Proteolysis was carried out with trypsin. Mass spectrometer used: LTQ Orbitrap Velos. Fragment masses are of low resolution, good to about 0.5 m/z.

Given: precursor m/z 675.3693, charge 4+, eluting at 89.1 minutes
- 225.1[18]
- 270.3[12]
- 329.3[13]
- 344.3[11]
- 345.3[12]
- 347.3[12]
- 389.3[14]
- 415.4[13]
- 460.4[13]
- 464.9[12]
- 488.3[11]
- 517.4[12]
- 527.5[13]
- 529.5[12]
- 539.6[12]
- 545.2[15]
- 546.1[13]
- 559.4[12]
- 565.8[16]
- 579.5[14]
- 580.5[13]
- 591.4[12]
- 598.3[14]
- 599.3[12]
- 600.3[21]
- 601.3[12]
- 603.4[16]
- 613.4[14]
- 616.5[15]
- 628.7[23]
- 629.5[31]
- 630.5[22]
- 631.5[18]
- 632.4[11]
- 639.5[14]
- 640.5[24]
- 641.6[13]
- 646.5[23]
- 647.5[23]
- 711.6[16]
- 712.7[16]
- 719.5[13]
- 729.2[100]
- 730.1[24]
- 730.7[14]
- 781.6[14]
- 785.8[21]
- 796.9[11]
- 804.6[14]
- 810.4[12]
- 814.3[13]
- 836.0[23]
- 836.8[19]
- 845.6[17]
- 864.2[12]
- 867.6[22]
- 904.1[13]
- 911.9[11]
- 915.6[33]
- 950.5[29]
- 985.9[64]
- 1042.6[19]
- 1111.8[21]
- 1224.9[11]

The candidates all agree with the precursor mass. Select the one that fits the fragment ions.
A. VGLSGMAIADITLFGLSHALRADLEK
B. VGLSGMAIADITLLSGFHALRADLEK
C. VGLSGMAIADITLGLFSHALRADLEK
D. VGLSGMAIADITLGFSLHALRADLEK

(B)
Matched b and y ion counts: 13 for A, 15 for B, 13 for C and 13 for D.

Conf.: secure
Annotated peaks: 270.3 b3, 389.3 y3, 545.2 b6, 598.3 b7-H2O, 616.5 b7, 729.2 y13++, 785.8 y14++, 836.0 y15++, 915.6 y8, 985.9 y18++